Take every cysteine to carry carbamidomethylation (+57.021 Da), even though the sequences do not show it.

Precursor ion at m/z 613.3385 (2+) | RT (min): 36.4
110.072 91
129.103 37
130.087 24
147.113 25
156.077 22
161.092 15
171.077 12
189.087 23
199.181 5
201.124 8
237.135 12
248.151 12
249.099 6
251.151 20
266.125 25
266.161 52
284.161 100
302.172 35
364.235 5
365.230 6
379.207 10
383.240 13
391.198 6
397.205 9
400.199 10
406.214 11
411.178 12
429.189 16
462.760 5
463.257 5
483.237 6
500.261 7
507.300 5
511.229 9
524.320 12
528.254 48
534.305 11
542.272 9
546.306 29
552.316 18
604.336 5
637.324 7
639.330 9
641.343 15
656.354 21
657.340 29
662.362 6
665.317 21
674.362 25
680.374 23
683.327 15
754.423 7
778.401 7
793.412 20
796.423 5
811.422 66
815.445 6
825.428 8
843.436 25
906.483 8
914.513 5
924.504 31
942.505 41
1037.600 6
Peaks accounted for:
mz,ion
110.072,imm. H
129.103,y(1)-H2O
130.087,y(1)-NH3
147.113,y(1)
161.092,a(2)
171.077,b(2)-H2O
189.087,b(2)
201.124,SL internal
237.135,VH internal
251.151,LH internal
266.125,HQ internal
266.161,y(2)-H2O
284.161,b(3)-H2O
302.172,b(3)
364.235,LLH internal
365.230,y(3)-H2O
379.207,LHQ internal
383.240,y(3)
391.198,QYV internal
400.199,YVH internal
406.214,y(6)²⁺
429.189,HQY internal
462.760,y(7)²⁺
463.257,y(7)²⁺ 13C
524.320,a(5)
528.254,HQYV internal
534.305,b(5)-H2O
542.272,LHQY internal
546.306,y(4)
552.316,b(5)
604.336,p-H2O²⁺
657.340,y(5)-NH3
662.362,b(6)-H2O
674.362,y(5)
680.374,b(6)
811.422,y(6)
815.445,a(7)
825.428,b(7)-H2O
843.436,b(7)
914.513,a(8)
924.504,y(7)
942.505,b(8)
1037.600,y(8)
Assignment: TSLLHQYVHK 99%
Mods: none
Elemental formula: C56H88N16O15
Bond coverage: 8 of 9
Protein match: Ras-related protein Rab-7b (RAB7B, Q96AH8)
Protein positions: 22-31
Taxon: Homo sapiens
Neutral mass: 1224.662 Da
Order taken from the database: T1-S2

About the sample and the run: The specimen is from Homo sapiens. The proteins underwent trypsin digestion. Spectra were acquired by HCD fragmentation.